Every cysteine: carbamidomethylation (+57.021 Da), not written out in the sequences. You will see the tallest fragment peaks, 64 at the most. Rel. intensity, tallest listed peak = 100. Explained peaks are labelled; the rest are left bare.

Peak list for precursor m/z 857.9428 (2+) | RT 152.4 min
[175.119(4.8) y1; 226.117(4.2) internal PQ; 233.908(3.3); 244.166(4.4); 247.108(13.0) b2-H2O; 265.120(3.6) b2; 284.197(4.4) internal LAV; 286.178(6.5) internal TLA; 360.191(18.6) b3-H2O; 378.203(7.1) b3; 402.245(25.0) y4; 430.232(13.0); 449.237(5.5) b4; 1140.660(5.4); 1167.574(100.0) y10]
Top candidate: YTLAVPQYVYDGGLR
Chance of being right: 90%
PTMs: none | Elemental formula: C80H119N19O23 | Calculated mass: 1713.8726 Da | Precursor mass error: -0.9 ppm | Matched intensity: 88% | Backbone bonds with an ion: 6 of 14 | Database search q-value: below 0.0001 | Observed mass: 1713.871 Da

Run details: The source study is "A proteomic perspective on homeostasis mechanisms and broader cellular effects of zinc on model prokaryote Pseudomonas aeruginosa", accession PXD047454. The sample was obtained from Pseudomonas aeruginosa PAO1. Sample conditions: material: cells; medium: M9 minimal medium; time: 16 h (mid-log phase). Protein cleavage by trypsin. Measured on Q Exactive.